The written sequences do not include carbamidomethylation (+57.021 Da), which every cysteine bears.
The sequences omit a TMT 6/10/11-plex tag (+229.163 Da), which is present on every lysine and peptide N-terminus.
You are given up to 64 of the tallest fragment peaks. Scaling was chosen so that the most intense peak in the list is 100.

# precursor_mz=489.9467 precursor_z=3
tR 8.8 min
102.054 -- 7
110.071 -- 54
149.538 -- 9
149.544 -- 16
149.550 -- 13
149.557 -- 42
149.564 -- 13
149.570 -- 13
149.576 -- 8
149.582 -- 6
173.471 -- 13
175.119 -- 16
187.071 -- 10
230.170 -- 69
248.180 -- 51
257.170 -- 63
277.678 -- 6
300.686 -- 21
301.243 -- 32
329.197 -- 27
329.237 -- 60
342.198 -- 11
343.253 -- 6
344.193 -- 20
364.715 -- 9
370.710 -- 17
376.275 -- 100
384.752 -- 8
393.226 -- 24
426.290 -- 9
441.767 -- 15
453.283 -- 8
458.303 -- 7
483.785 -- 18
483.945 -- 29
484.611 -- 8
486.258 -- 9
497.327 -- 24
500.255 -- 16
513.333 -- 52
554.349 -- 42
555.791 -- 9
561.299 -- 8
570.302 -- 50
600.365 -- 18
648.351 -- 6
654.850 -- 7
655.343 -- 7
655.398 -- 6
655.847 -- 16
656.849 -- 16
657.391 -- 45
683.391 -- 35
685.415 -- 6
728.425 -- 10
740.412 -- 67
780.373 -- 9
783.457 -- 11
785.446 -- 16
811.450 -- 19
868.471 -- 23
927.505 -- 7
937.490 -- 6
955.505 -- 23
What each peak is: 376.275 -> y1 | 230.170 -> intact tag | 740.412 -> b6 | 257.170 -> y2(2+) | 329.237 -> b1 | 110.071 -> immonium H | 513.333 -> y2 | 570.302 -> y10(2+) | 657.391 -> y4 | 554.349 -> b4 | 683.391 -> b5 | 301.243 -> a1 | 483.945 -> parent-H2O(3+) | 329.197 -> y4(2+) | 497.327 -> b3 | 393.226 -> y6(2+) | 868.471 -> b8 | 955.505 -> b9 | 300.686 -> y3(2+) | 811.450 -> b7 | 600.365 -> y3 | 785.446 -> y6 | 783.457 -> a7 | 728.425 -> y5 | 187.071 -> int(GE) | 364.715 -> y5(2+) | 426.290 -> b2 | 486.258 -> y8(2+) | 561.299 -> y10-H2O(2+) | 927.505 -> a9 | 102.054 -> immonium E | 937.490 -> b9-H2O | 655.398 -> a5
Sequence: VPAGEGAGSHK
Estimated confidence: secure, 99%
Calculated monoisotopic mass: 1466.8247 Da; Mass error: -4.4 ppm; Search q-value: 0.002; Source protein: glutamine--tRNA ligase (CTHT_0030930, G0S470); Residues: 540-550; Species: Chaetomium thermophilum; Precursor neutral mass: 1466.818 Da; Specificity: one end was not made by the enzyme; Stretches of unproven order: none

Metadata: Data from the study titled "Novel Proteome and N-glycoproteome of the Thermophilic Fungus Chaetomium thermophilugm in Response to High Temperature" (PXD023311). The sample analysed here came from Thermochaetoides thermophila. Experimental condition: strain: CGMCC 3.17990; material: mycelium; medium: CCM medium; time: 3 days growth; temperature: 30, 50 and 55 °C mixed in one TMT set; fraction: 18. Protease used: trypsin. For these measurements the instrument was Q Exactive Plus and fragmentation was done by HCD.